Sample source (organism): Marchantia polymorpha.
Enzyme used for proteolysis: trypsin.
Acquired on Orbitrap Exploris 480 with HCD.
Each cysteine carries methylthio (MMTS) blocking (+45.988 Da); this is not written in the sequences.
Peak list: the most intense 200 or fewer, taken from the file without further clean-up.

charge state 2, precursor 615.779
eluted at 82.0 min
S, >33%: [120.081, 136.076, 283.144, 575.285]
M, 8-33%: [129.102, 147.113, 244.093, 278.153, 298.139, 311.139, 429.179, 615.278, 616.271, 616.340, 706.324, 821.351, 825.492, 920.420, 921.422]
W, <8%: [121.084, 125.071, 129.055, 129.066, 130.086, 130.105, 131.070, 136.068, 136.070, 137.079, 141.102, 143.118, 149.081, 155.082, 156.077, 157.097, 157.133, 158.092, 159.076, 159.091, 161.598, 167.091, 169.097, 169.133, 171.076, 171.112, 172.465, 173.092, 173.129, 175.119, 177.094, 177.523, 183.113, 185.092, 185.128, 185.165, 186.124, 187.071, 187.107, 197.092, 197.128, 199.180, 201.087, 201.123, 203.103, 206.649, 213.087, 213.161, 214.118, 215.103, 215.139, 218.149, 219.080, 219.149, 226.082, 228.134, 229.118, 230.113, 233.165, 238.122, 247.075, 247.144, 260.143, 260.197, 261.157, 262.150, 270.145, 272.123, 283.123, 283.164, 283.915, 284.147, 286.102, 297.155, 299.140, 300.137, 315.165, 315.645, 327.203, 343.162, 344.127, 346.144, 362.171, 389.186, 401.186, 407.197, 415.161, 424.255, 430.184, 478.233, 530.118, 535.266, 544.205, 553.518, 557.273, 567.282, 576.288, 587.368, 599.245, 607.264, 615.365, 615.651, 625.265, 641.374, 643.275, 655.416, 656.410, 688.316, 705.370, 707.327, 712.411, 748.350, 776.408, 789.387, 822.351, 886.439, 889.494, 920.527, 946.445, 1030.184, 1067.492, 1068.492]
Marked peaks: 147.11 y1, 278.15 y2, 407.20 y3, 478.23 y4, 575.29 y5, 706.32 y6, 821.35 y7, 920.42 y8, 1067.49 y9, 311.14 b2, 129.10 y1-H2O, 130.09 y1-NH3, 260.14 y2-H2O, 389.19 y3-H2O, 557.27 y5-H2O, 688.32 y6-H2O, 283.14 a2, 607.26 precursor-NH3++, 141.10 PA-CO internal, 169.10 PA internal, 173.09 AE-CO internal, 187.11 VD-CO internal, 201.09 AE internal, 215.10 VD internal, 219.08 DM-CO internal, 219.15 FV-CO internal, 247.08 DM internal, 247.14 FV internal, 298.14 PAE internal, 300.14 MPA internal, 344.13 DMP internal, 346.14 VDM internal, 362.17 FVD internal, 415.16 DMPA internal, 429.18 MPAE internal, 120.08 immonium F, 136.08 immonium Y, 121.08 immonium F 13C, 130.11 y1-H2O 13C, 137.08 immonium Y 13C, 284.15 a2 13C, 299.14 PAE internal 13C, 430.18 MPAE internal 13C, 576.29 y5 13C, 707.33 y6 13C, 822.35 y7 13C, 921.42 y8 13C, 1068.49 y9 13C
Shortlist:
- YFVDMPAEMK (0.99)
PTMs: none
Calculated mass: 1229.5461 Da
Share of listed intensity explained: 65%
Backbone bonds with an ion: 9 of 9
Precursor neutral mass: 1229.543 Da
Order not shown by the fragments: none